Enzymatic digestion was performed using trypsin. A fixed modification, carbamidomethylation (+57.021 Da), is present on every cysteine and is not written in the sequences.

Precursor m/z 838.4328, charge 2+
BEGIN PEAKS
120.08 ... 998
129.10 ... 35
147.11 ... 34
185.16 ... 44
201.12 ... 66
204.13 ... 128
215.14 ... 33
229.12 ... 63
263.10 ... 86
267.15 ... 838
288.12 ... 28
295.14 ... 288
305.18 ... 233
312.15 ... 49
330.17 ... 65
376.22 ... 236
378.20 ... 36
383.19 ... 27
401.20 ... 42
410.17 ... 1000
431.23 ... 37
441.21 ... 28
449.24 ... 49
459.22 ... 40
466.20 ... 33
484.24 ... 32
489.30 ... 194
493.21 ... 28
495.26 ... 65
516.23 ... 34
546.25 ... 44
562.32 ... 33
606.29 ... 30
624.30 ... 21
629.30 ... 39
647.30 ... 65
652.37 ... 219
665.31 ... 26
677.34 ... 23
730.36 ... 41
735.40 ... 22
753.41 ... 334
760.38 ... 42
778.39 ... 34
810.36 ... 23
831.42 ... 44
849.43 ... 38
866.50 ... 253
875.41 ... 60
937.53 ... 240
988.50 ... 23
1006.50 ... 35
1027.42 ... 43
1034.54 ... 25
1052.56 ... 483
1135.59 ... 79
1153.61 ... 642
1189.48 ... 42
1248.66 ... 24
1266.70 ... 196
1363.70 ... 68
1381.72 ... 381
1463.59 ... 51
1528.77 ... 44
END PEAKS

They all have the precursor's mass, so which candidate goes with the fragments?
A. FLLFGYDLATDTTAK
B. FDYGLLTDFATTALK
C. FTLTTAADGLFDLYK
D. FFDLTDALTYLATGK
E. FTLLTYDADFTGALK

Candidate D: FFDLTDALTYLATGK.

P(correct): 99%
Marked peaks: 129.10: y1-H2O, 147.11: y1, 201.12: int. DL-CO, 204.13: y2, 215.14: int. LT, 229.12: int. DL, 263.10: int. FD, 267.15: a2, 288.12: int. TDA, 295.14: b2, 305.18: y3, 312.15: int. DLT-H2O, 330.17: int. DLT, 376.22: y4, 378.20: int. LTY, 401.20: int. LTDA, 410.17: b3, 449.24: int. ALTY, 489.30: y5, 606.29: b5-H2O, 624.30: b5, 652.37: y6, 735.40: y7-H2O, 753.41: y7, 810.36: b7, 866.50: y8, 937.53: y9, 1052.56: y10, 1135.59: y11-H2O, 1153.61: y11, 1266.70: y12, 1363.70: y13-H2O, 1381.72: y13